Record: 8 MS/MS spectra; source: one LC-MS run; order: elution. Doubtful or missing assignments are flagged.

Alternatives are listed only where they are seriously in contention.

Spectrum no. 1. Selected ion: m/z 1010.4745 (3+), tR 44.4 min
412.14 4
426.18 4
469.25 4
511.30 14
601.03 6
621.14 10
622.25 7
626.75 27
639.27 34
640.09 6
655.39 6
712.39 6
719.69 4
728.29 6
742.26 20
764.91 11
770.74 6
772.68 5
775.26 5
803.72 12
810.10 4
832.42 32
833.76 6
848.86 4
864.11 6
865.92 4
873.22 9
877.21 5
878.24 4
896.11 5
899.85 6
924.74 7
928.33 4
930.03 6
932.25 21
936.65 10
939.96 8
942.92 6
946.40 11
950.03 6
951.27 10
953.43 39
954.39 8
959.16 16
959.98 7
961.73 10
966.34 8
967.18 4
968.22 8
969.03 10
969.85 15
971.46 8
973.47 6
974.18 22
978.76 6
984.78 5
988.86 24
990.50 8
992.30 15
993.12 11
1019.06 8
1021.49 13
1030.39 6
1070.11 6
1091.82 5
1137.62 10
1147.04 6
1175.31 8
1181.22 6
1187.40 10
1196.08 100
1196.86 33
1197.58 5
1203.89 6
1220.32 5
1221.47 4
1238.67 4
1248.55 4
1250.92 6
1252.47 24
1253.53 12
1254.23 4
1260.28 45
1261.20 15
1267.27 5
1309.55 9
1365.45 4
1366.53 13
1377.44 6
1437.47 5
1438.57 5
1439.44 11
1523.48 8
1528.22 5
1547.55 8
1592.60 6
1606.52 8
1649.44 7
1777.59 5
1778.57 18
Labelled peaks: 655.39 (y7) | 953.43 (y10 +P(ox)GQ) | 1252.47 (y13 +P(ox)GE) | 626.75 (y13^2) | 1606.52 (y17) | 803.72 (y17^2) | 832.42 (y18^2 +G) | 969.85 (y20^2 +FQ) | 1196.08 (y25^2) | 1260.28 (y27^2 +GA) | 1309.55 (y28^2 +V) | 412.14 (b5) | 511.30 (b6 +V) | 639.27 (b8 +GA) | 1366.53 (b15) | 712.39 (b16^2 +G) | 946.40 (b21^2) | 621.14 (b8-H2O) | 640.09 (b8 13C) | 954.39 (y10 13C) | 1253.53 (y13 13C)
Potential peptides: {"GP(ox)P(ox)GAVGAP(ox)GPQGFQGPAGEP(ox)GEP(ox)GQTGPAGPR": "35%", "GP(ox)P(ox)GAVGAPGP(ox)QGFQGPAGEP(ox)GEP(ox)GQTGPAGPR": "5%"}
The fragments leave the site open.

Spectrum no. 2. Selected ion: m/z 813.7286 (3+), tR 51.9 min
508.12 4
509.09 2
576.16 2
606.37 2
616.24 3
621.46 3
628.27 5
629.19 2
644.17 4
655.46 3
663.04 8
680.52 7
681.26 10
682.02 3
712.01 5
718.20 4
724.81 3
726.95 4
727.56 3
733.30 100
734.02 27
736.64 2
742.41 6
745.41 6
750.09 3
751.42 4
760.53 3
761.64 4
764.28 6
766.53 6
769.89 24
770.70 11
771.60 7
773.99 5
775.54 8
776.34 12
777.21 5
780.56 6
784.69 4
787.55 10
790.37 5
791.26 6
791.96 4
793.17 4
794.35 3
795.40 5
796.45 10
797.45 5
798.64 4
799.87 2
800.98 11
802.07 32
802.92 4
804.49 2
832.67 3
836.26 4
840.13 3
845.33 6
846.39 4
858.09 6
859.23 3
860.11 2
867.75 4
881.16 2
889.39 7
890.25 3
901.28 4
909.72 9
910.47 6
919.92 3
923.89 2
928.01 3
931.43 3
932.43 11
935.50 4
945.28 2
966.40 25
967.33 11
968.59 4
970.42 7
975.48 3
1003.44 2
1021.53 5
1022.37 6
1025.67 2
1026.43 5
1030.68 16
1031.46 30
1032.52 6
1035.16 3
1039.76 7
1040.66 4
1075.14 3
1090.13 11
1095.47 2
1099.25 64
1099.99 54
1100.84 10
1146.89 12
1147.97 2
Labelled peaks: 776.34 (y7) | 889.39 (y8 +I) | 681.26 (y12^2) | 966.40 (y17^2) | 1099.25 (y19^2 +HE) | 1090.13 (b19^2) | 1146.89 (b20^2 +N) | 733.30 (y19^3 or b6-NH3) | 932.43 (b16^2 or b8-H2O) | 1031.46 (y18^2 or b18-H2O^2) | 777.21 (y7 13C) | 890.25 (y8 13C)
Potential peptides: {"IQHELEEAEERADIAESQ(deam)VNK": "50%", "IQHELEEAEERADIAESQVN(deam)K": "25%", "LQHELEEAEERADIAESQVN(deam)K": "25%"}

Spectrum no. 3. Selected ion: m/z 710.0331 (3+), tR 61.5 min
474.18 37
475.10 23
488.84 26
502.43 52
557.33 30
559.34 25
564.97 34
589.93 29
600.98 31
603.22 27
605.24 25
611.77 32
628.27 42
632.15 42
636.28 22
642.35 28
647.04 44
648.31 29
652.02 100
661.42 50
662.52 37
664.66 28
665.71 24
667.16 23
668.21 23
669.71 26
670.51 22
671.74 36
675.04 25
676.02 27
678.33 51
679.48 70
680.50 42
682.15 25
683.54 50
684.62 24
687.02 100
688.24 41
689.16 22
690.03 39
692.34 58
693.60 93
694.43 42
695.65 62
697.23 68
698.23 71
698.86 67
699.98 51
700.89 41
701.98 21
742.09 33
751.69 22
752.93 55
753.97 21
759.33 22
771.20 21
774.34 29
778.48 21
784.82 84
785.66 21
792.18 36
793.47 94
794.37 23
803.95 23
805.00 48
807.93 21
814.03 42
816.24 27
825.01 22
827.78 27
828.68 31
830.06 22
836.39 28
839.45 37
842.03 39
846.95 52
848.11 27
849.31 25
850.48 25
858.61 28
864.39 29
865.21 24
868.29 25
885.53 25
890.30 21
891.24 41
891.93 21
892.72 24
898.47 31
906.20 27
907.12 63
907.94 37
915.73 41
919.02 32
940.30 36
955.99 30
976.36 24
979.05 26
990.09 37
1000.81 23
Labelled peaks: 793.47 (y7) | 742.09 (y13^2) | 842.03 (y15^2 +LS) | 915.73 (y16^2 +M(ox)) | 759.33 (b7) | 955.99 (b17^2) | 559.34 (b5 or b10^2) | 794.37 (y7 13C)
Potential peptides: {"LGQM(ox)LSIQDDAFIN(deam)PHLAK": "25%", "LGQM(ox)LSIQDDAFINPHLAK as its M+1 isotope": "20%", "LGQM(ox)LSIQ(deam)DDAFINPHLAK": "5%"}

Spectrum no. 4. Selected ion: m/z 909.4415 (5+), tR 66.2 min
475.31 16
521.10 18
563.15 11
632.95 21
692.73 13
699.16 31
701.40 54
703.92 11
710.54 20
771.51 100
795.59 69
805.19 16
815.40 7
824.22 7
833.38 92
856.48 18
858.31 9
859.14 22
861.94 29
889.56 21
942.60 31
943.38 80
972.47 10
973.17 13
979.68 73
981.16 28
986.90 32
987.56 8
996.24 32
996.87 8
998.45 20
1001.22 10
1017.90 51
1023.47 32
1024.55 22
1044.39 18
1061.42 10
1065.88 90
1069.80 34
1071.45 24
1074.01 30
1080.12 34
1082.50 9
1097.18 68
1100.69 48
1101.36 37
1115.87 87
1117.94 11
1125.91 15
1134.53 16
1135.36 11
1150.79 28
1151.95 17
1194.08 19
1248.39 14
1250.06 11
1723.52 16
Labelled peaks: 475.31 (y4) | 833.38 (y8) | 1248.39 (y11 +DYH) | 1023.47 (y18^2) | 1080.12 (y19^2 +L) | 1115.87 (y20^2 +A) | 1017.90 (y27^3) | 972.47 (b8) | 996.87 (b17^2) | 795.59 (b21^3) | 942.60 (b25^3) | 1061.42 (b28^3 +LNE) | 815.40 (y8-H2O)
Potential peptides: {"RHEAFESDLAAHQDRVEHIAALAQELNELDYHEAASVNSR as its M+1 isotope": "30%", "RHEAFESDLAAHQ(deam)DRVEHIAALAQELNELDYHEAASVNSR": "5%"}

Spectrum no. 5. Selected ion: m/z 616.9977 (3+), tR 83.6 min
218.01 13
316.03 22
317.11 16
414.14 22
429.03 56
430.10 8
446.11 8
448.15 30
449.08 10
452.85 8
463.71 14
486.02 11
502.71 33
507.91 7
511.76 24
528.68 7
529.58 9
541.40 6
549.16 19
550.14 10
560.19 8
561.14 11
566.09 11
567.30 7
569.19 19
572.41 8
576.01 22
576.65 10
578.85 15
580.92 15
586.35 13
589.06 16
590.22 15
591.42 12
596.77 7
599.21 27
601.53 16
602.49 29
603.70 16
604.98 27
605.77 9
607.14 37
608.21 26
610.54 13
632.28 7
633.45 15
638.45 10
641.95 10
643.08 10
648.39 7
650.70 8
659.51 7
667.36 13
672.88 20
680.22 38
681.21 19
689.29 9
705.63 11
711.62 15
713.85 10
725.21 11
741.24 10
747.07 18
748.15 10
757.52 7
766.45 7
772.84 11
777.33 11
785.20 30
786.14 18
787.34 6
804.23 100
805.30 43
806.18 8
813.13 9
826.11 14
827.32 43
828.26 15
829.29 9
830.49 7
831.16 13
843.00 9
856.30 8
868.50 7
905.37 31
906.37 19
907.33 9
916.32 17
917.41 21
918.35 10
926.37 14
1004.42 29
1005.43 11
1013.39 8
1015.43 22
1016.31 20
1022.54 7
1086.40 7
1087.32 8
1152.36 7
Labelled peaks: 446.11 (y4) | 549.16 (y5 +C) | 680.22 (y6 +M) | 827.32 (y7 +F) | 926.37 (y8 +V) | 463.71 (y8^2) | 633.45 (y11^2 +PLE) | 711.62 (y12^2 +R) | 747.07 (y13^2 +A) | 804.23 (y14^2 +N) | 1022.54 (b9) | 511.76 (b9^2) | 650.70 (b11^2 +FM) | 502.71 (b9-H2O^2) | 766.45 (a7) | 681.21 (y6 13C) | 828.26 (y7 13C)
Potential peptides: {"ELNARPLEVFMCSVLK": "99%"}
Backbone bonds with an ion: 9 of 15

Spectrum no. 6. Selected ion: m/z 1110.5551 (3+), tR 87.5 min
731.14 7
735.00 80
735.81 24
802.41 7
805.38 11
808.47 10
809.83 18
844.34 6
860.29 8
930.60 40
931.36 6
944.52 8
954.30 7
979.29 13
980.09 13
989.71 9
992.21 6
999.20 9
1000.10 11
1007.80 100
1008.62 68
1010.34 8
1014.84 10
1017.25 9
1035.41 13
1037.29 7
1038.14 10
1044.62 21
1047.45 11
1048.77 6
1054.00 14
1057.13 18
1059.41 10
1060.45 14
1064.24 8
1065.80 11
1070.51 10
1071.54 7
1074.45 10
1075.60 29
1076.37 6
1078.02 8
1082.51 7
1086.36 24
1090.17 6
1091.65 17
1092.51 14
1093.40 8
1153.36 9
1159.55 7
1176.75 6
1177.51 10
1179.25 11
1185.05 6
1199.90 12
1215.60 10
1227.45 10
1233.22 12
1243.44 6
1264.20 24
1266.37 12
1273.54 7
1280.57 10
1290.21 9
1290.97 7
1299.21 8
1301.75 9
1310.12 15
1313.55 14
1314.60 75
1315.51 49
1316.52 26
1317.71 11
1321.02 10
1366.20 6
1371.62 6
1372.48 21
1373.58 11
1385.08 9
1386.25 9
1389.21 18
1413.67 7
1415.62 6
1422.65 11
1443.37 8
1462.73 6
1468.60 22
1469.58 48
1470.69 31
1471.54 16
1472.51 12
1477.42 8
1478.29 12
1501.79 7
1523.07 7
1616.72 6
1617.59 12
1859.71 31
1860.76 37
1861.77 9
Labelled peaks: 1059.41 (y9) | 1372.48 (y12 +PDT) | 1469.58 (y13 +P) | 1616.72 (y14 +F) | 1007.80 (y17^2 +PWD) | 1179.25 (y20^2 +DKV) | 1264.20 (y22^2 +GL) | 1321.02 (y23^2 +L) | 1501.79 (y26^2 +C(cam)SD) | 802.41 (b7) | 1215.60 (b11) | 1314.60 (b12 +V) | 1859.71 (b16) | 930.60 (b16^2) | 979.29 (b17^2 +P) | 1299.21 (b23^2) | 954.30 (b9-H2O) | 1290.21 (b23-H2O^2) | 1468.60 (b26-H2O^2) | 1315.51 (b12 13C) | 1373.58 (y12 13C) | 1470.69 (y13 13C) | 1860.76 (b16 13C)
Potential peptides: {"VVQC(cam)SDLGLDKVPWDFPPDTTLLDLQ(deam)NNK as its M+1 isotope": "85%"}
Backbone bonds with an ion: 11 of 28

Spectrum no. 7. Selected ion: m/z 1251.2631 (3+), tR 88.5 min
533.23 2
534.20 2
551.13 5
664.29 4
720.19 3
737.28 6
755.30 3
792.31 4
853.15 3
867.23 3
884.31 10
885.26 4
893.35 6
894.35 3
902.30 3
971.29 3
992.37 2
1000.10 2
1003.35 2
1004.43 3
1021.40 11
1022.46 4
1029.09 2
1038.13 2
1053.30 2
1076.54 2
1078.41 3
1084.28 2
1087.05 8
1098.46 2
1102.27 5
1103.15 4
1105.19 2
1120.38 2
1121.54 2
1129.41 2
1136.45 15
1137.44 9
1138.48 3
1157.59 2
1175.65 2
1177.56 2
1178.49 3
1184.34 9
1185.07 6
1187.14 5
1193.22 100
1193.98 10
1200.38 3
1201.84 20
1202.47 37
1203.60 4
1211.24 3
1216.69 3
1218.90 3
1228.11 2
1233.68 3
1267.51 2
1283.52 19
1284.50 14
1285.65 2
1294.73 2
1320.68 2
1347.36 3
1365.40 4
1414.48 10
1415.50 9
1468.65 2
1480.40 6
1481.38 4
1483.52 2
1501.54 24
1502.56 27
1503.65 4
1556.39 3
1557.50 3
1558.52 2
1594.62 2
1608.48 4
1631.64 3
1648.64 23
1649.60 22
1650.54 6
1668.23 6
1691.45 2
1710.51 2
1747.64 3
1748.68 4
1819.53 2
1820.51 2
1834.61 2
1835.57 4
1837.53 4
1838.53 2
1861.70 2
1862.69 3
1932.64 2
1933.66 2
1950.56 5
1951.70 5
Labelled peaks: nothing assigned
Potential peptides: unassigned

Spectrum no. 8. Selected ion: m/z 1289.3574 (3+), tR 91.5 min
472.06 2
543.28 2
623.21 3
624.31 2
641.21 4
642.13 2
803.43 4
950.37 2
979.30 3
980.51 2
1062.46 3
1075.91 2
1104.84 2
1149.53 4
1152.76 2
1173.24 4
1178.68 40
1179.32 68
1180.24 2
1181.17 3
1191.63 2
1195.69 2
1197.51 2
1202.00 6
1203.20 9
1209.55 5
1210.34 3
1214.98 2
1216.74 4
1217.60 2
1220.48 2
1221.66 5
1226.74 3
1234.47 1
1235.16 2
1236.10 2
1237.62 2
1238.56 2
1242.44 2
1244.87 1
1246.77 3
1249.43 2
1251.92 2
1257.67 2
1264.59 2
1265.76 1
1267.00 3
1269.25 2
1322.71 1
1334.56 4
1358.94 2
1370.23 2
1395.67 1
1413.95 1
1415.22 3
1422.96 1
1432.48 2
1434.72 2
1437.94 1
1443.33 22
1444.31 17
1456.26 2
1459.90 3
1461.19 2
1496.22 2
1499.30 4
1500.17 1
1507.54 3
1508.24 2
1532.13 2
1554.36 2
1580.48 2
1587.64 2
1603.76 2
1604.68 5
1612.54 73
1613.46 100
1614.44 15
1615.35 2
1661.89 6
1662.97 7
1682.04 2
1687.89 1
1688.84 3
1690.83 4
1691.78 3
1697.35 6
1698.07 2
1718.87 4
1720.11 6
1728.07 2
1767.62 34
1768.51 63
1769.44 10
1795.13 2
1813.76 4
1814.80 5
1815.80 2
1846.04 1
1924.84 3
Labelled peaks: 543.28 (y5) | 950.37 (y8 +EN(deam)Y) | 1221.66 (y11 +ASL) | 1334.56 (y12 +I) | 1603.76 (y15 +GLV) | 1718.87 (y16 +N(deam)) | 1508.24 (y27^2) | 1613.46 (y29^2 +PL) | 1720.11 (y32^2 +GGV) | 1768.51 (y33^2 +P) | 1179.32 (y33^3) | 1203.20 (y34^3 +A) | 641.21 (b8) | 803.43 (y7-H2O) | 623.21 (b8-H2O) | 1690.83 (b17-H2O) | 642.13 (b8 13C)
Potential peptides: {"TSAAPGGVPLQPQDLEFTKLPN(deam)GLVIASLEN(deam)YAPLSR": "50%"}

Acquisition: For digestion, trypsin was used. The peptide ions were fragmented by CID. Fragment tolerance: 0.5 m/z.